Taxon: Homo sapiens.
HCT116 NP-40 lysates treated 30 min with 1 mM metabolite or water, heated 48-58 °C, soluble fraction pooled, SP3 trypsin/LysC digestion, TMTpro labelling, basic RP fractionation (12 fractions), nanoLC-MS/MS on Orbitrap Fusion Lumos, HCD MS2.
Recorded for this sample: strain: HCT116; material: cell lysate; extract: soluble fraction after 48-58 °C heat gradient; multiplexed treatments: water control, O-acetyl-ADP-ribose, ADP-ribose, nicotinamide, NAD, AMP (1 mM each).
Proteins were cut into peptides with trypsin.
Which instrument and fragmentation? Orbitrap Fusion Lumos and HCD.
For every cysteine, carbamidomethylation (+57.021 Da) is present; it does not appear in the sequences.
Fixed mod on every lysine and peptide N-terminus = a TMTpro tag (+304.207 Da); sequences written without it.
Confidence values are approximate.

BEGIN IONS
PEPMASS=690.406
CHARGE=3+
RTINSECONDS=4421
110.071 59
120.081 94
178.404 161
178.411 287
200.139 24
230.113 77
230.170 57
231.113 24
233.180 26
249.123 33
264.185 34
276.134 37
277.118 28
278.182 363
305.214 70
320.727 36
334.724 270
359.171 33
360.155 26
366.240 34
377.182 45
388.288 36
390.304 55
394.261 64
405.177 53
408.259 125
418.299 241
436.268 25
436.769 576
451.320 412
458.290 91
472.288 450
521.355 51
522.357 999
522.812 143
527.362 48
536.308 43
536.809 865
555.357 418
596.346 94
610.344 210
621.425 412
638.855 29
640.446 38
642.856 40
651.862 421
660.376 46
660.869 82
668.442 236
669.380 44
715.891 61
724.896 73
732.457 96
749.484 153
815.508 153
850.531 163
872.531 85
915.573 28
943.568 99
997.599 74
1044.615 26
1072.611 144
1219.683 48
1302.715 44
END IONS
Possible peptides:
1. IHLFGAEFTQVAK: 0.99
Molecular formula: C85[13C]14H155N19[15N]4O24; Calculated monoisotopic mass: 2068.1966 Da; Bond coverage: 12 of 12; Protein: Rho GTPase-activating protein 29 (ARHGAP29, Q52LW3); Observed mass: 2068.196 Da
What each peak is:
451.32 y1
522.36 y2
621.43 y3
749.48 y4
850.53 y5
997.60 y6
418.30 b1
555.36 b2
278.18 b2++
668.44 b3
334.72 b3++
815.51 b4
408.26 b4++
872.53 b5
436.77 b5++
943.57 b6
472.29 b6++
1072.61 b7
536.81 b7++
1219.68 b8
610.34 b8++
660.87 b9++
724.90 b10++
732.46 y4-NH3
1302.72 b9-H2O
651.86 b9-H2O++
715.89 b10-H2O++
390.30 a1
527.36 a2
640.45 a3
915.57 a6
1044.62 a7
230.11 internal TQ
231.11 internal FT-H2O
249.12 internal FT
276.13 internal FGA
277.12 internal EF
359.17 internal FTQ-H2O
377.18 internal FTQ
405.18 internal FGAE
110.07 imm H
120.08 imm F
305.21 intact tag